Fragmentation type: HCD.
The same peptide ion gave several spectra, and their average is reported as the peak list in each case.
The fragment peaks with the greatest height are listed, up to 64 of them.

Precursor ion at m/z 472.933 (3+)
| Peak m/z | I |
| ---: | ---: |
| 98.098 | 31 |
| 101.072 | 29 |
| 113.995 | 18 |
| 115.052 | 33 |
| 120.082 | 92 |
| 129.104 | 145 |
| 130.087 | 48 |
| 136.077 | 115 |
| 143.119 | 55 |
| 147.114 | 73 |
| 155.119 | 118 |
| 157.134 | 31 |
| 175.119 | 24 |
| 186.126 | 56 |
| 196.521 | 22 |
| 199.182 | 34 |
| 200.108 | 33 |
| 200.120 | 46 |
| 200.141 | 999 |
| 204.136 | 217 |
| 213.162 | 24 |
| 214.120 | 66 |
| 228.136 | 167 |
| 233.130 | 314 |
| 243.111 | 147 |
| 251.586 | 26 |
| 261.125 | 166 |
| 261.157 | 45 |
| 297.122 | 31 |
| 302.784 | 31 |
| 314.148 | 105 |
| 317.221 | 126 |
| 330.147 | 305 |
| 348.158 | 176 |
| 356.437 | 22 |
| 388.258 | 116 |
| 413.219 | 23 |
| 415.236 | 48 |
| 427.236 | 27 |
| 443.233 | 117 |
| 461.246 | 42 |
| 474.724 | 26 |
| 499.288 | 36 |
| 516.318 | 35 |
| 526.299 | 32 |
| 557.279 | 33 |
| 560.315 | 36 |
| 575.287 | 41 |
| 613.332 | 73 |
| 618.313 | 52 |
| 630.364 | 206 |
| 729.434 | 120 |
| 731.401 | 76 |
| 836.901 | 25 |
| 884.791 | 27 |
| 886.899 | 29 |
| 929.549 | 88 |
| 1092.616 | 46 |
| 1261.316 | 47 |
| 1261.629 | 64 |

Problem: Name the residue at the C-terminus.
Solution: It is lysine (K).

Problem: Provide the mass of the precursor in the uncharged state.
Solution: 1415.777 Da, calculated as (m/z − 1.00728) × 3.

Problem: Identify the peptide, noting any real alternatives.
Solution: (+57.02)-GLPYSIVNQALGK
Match confidence: almost certain, 99%

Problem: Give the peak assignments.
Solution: 200.14 [a2] | 233.13 [int PY-CO] | 330.15 [int PYS-H2O] | 204.14 [y2] | 630.36 [y6] | 348.16 [int PYS] | 228.14 [b2] | 261.13 [int PY] | 243.11 [int NQ] | 129.10 [y1-H2O] | 317.22 [y3] | 729.43 [y7] | 388.26 [y4] | 136.08 [Imm-Y] | 314.15 [int NQA] | 929.55 [y9] | 147.11 [y1] | 613.33 [y6-NH3] | 214.12 [int VN] | 186.13 [y2-H2O] | 130.09 [y1-NH3] | 1092.62 [y10] | 461.25 [int LPYS] | 575.29 [b5] | 560.32 [int PYSIV] | 499.29 [y5-NH3] | 516.32 [y5] | 557.28 [b5-H2O] | 200.11 [int QA] | 115.05 [b1] | 101.07 [Imm-Q] | 427.24 [int NQAL] | 213.16 [int IV] | 413.22 [int VNQA]

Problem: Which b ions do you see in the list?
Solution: b1, b2 and b5.

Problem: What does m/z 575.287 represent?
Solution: The signal at m/z 575.287 is annotated b5: the first 5 residues (GLPYS), charge 1+.

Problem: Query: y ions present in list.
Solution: y1, y2, y3, y4, y5, y6, y7, y9 and y10.